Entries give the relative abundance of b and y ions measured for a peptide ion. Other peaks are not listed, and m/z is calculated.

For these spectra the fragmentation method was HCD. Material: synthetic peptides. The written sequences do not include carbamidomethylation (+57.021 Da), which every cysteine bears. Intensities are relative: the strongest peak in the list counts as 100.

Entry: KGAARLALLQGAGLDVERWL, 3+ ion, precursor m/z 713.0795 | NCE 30
132.102: 100 = y1;
817.420: 92 = y6;
987.526: 88 = y8;
1115.584: 61 = y10;
702.393: 54 = y5;
1005.068: 51 = y19++;
511.827: 46 = b10++;
603.325: 46 = y4;
540.338: 42 = b11++;
604.367: 41 = b13++;
575.856: 35 = b12++;
447.798: 35 = b9++;
718.423: 32 = b15++;
930.504: 32 = y7;
894.588: 29 = b9;
391.256: 25 = b8++;
781.504: 24 = b8;
1022.647: 19 = b10;
474.282: 15 = y3

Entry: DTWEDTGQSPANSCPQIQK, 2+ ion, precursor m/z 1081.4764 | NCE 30
613.367: 100 = y5;
1142.562: 85 = y10;
1229.594: 48 = y11;
275.171: 21 = y2;
532.204: 20 = b4;
860.429: 19 = y7;
388.255: 19 = y3;
974.472: 19 = y8;
773.397: 19 = y6;
1414.674: 17 = y13;
748.278: 16 = b6;
403.161: 14 = b3;
1020.391: 9 = b9;
647.231: 9 = b5;
805.300: 8 = b7;
1045.510: 6 = y9;
217.082: 6 = b2;
933.358: 6 = b8;
147.113: 6 = y1;
1630.749: 6 = y15;
1357.653: 5 = y12;
1515.722: 4 = y14;
516.314: 2 = y4;
758.365: 2 = y14++

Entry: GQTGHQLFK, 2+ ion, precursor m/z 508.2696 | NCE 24
830.452: 100 = y7;
186.087: 58 = b2;
869.426: 53 = b8;
147.113: 49 = y1;
722.358: 44 = b7;
729.404: 41 = y6;
415.730: 39 = y7++;
294.181: 33 = y2;
672.383: 19 = y5;
609.274: 13 = b6;
535.324: 12 = y4;
481.215: 7 = b5;
287.135: 7 = b3;
407.265: 6 = y3

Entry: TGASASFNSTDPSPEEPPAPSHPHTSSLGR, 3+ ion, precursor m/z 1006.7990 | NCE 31
720.871: 100 = y14++;
990.482: 56 = y19++;
854.448: 29 = y8;
898.440: 24 = y17++;
1440.734: 18 = y14;
588.299: 15 = y11++;
1175.592: 15 = y11;
159.076: 13 = b2;
230.114: 9 = b3;
672.344: 8 = y13++;
1343.682: 7 = y13;
1039.433: 7 = b11;
1199.057: 7 = y23++;
317.146: 6 = b4;
1316.107: 6 = y25++;
1142.035: 6 = y22++;
1098.519: 5 = y21++;
1272.591: 5 = y24++;
1047.996: 4 = y20++;
1200.030: 4 = b24++;
620.336: 4 = y6;
388.183: 4 = b5;
519.289: 4 = y5;
785.392: 4 = y15++;
941.956: 3 = y18++;
623.818: 3 = y12++;
175.119: 3 = y1;
232.140: 3 = y2;
622.283: 3 = b7;
475.215: 3 = b6;
1351.626: 3 = y26++;
1246.629: 3 = y12;
757.395: 2 = y7;
736.326: 2 = b8;
427.728: 2 = y8++;
496.257: 2 = y9++;
823.358: 2 = b9;
1223.517: 2 = b13;
432.257: 2 = y4;
924.406: 1 = b10;
1395.142: 1 = y27++;
345.224: 1 = y3;
1795.872: 1 = y17;
1078.539: 1 = y10;
1569.777: 1 = y15;
849.913: 1 = y16++;
1578.655: 1 = b16;
379.201: 1 = y7++;
1979.957: 1 = y19;
539.773: 1 = y10++

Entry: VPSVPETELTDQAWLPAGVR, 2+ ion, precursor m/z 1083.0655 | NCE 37
284.160: 100 = b3;
499.299: 90 = y5;
997.558: 73 = y9;
1782.902: 57 = y16;
197.128: 52 = b2;
1213.632: 34 = y11;
175.119: 33 = y1;
1326.716: 29 = y12;
798.462: 26 = y7;
612.383: 22 = y6;
869.499: 22 = y8;
1112.585: 21 = y10;
1556.807: 21 = y14;
383.229: 17 = b4;
1455.759: 13 = y13;
331.209: 7 = y3

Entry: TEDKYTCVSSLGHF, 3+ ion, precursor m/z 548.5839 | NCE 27
647.315: 100 = y6;
707.327: 44 = y12++;
560.283: 36 = y5;
898.361: 32 = b7;
231.098: 28 = b2;
360.167: 22 = y3;
746.383: 21 = y7;
303.145: 18 = y2;
473.251: 17 = y4;
449.684: 16 = b7++;
771.848: 11 = y13++;
738.330: 10 = b6;
906.414: 8 = y8;
649.814: 7 = y11++;
324.161: 6 = y6++;
1007.461: 6 = y9;
453.711: 6 = y8++;
637.283: 5 = b5;
997.430: 5 = b8;
1170.525: 5 = y10;
542.734: 4 = b9++;
346.124: 3 = b3;
499.218: 3 = b8++;
369.669: 2 = b6++;
373.695: 2 = y7++;
280.645: 1 = y5++;
166.086: 1 = y1;
504.234: 1 = y9++;
237.129: 1 = y4++

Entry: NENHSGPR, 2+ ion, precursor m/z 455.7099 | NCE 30
416.225: 100 = y4;
667.327: 84 = y6;
553.284: 67 = y5;
334.167: 62 = y6++;
244.093: 46 = b2;
398.688: 39 = y7++;
329.193: 38 = y3;
277.146: 27 = y5++;
495.195: 21 = b4;
796.370: 14 = y7;
358.136: 13 = b3;
272.172: 12 = y2;
175.119: 7 = y1

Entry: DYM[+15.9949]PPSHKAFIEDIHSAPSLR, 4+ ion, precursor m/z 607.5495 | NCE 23
668.022: 100 = y18+++;
717.034: 28 = y19+++;
440.754: 14 = y8++;
426.133: 13 = b3;
774.345: 9 = b13++;
279.098: 6 = b2;
635.671: 5 = y17+++;
630.357: 4 = y6;
728.383: 3 = y13++;
384.212: 3 = y7++;
692.865: 2 = y12++;
619.330: 2 = y11++;
472.288: 2 = y4;
599.947: 2 = b15+++;
562.788: 1 = y10++;
528.623: 1 = y14+++;
543.325: 1 = y5;
792.431: 1 = y14++;
574.309: 1 = y15+++;
498.267: 1 = y9++;
767.416: 1 = y7;
522.234: 1 = b9++;
175.119: 1 = y1;
652.637: 1 = b17+++;
953.003: 1 = y17++;
595.769: 1 = b10++;
628.958: 1 = b16+++

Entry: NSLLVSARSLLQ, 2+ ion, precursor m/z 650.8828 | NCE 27
873.515: 100 = y8;
774.447: 89 = y7;
315.166: 89 = b3;
986.599: 65 = y9;
428.250: 42 = b4;
147.076: 38 = y1;
1154.689: 29 = b11;
260.160: 25 = y2;
1041.605: 24 = b10;
202.082: 23 = b2;
687.415: 18 = y6;
1099.683: 12 = y10;
527.319: 10 = b5;
616.378: 9 = y5;
841.489: 5 = b8;
928.521: 4 = b9;
614.351: 3 = b6;
464.764: 2 = b9++;
521.306: 2 = b10++;
460.277: 2 = y4;
437.261: 2 = y8++;
550.345: 2 = y10++;
577.848: 1 = b11++;
493.803: 1 = y9++;
1186.715: 1 = y11;
421.248: 1 = b8++;
373.245: 1 = y3

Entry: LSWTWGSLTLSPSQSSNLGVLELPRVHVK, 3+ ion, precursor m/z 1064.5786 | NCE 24
1024.068: 100 = y19++;
980.552: 86 = y18++;
1259.703: 71 = y24++;
1131.134: 64 = y21++;
1352.743: 38 = y25++;
1080.610: 34 = y20++;
1187.676: 28 = y22++;
1232.631: 17 = b11;
1403.266: 16 = y26++;
488.250: 15 = b4;
1032.515: 15 = b9;
545.840: 11 = y9++;
674.330: 11 = b5;
1231.192: 9 = y23++;
931.467: 8 = b8;
387.203: 6 = b3;
201.123: 6 = b2

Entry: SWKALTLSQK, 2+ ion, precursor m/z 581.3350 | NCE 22
760.456: 100 = y7;
444.779: 94 = y8++;
888.551: 63 = y8;
274.119: 42 = b2;
689.419: 41 = y6;
576.335: 26 = y5;
473.251: 22 = b4;
362.203: 17 = y3;
586.335: 14 = b5;
402.214: 12 = b3;
800.466: 11 = b7;
537.819: 10 = y9++;
147.113: 10 = y1;
1015.557: 9 = b9;
475.287: 8 = y4;
275.171: 3 = y2;
887.499: 3 = b8;
687.382: 3 = b6

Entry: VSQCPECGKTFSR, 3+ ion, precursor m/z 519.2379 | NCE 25
728.819: 100 = y12++;
621.274: 99 = y10++;
541.258: 94 = y9++;
685.303: 53 = y11++;
187.108: 21 = b2;
1081.510: 7 = y9;
475.197: 6 = b4;
510.267: 5 = y4;
428.211: 5 = y7++;
492.732: 3 = y8++;
315.166: 3 = b3;
695.383: 3 = y6;
855.414: 3 = y7;
409.219: 2 = y3;
348.195: 2 = y6++;
572.250: 1 = b5;
175.119: 1 = y1;
262.151: 1 = y2;
1241.540: 1 = y10;
984.457: 1 = y8;
255.637: 1 = y4++;
638.362: 1 = y5;
701.292: 1 = b6

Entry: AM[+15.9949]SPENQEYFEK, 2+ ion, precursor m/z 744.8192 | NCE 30
1183.527: 100 = y9;
1270.559: 90 = y10;
219.080: 82 = b2;
592.267: 59 = y9++;
306.112: 45 = b3;
957.431: 41 = y7;
635.783: 32 = y10++;
423.224: 32 = y3;
586.287: 29 = y4;
715.330: 20 = y5;
1086.474: 19 = y8;
147.113: 18 = y1;
276.155: 17 = y2;
843.388: 12 = y6;
709.301: 3 = y11++;
532.207: 2 = b5;
903.351: 2 = b8